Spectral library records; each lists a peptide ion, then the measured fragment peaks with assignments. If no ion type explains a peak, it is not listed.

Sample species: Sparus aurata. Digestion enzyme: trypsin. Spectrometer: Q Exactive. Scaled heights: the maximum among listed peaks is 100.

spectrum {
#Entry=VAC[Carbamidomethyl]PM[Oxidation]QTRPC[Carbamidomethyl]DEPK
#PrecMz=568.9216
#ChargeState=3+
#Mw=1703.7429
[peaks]
mass 129.103 RelativeIntensity 71 label y1-H2O
mass 130.087 RelativeIntensity 22 label y1-NH3
mass 133.043 RelativeIntensity 97 label C(cam) immonium
mass 143.118 RelativeIntensity 52 label a2
mass 147.113 RelativeIntensity 41 label y1
mass 171.113 RelativeIntensity 26 label b2
mass 226.156 RelativeIntensity 19 label y2-H2O
mass 244.166 RelativeIntensity 100 label y2
mass 331.145 RelativeIntensity 19 label b3
mass 355.198 RelativeIntensity 26 label y3-H2O
mass 373.209 RelativeIntensity 9 label y3
mass 458.877 RelativeIntensity 8 label y11³⁺
mass 607.286 RelativeIntensity 8 label y10-CH4SO²⁺
mass 639.285 RelativeIntensity 7 label y10²⁺
mass 639.788 RelativeIntensity 8 label y10²⁺ 13C
mass 655.812 RelativeIntensity 66 label y11-CH4SO²⁺
mass 687.812 RelativeIntensity 59 label y11²⁺
mass 735.829 RelativeIntensity 26 label y12-CH4SO²⁺
mass 745.319 RelativeIntensity 15 label y6
mass 759.309 RelativeIntensity 9 label y12-NH3²⁺
mass 767.828 RelativeIntensity 26 label y12²⁺
mass 771.347 RelativeIntensity 11 label y13-CH4SO²⁺
mass 803.346 RelativeIntensity 11 label y13²⁺
mass 1130.524 RelativeIntensity 9 label y9
}
Match confidence: 0.99

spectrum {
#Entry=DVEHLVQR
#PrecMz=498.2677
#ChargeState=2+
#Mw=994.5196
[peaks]
mass 72.082 RelativeIntensity 34 label V immonium
mass 86.097 RelativeIntensity 51 label L/I immonium
mass 101.071 RelativeIntensity 13 label Q immonium
mass 110.072 RelativeIntensity 68 label H immonium
mass 175.119 RelativeIntensity 19 label y1
mass 187.108 RelativeIntensity 100 label a2
mass 215.103 RelativeIntensity 32 label b2
mass 249.098 RelativeIntensity 20 label internal-EH-H2O
mass 251.150 RelativeIntensity 11 label internal-HL
mass 267.109 RelativeIntensity 10 label internal-EH
mass 303.178 RelativeIntensity 16 label y2
mass 326.698 RelativeIntensity 61 label y5²⁺
mass 382.215 RelativeIntensity 28 label y6-H2O²⁺
mass 391.219 RelativeIntensity 15 label y6²⁺
mass 402.246 RelativeIntensity 49 label y3
mass 515.330 RelativeIntensity 69 label y4
mass 594.287 RelativeIntensity 10 label b5
mass 652.390 RelativeIntensity 41 label y5
mass 781.427 RelativeIntensity 20 label y6
}
Match confidence: 0.99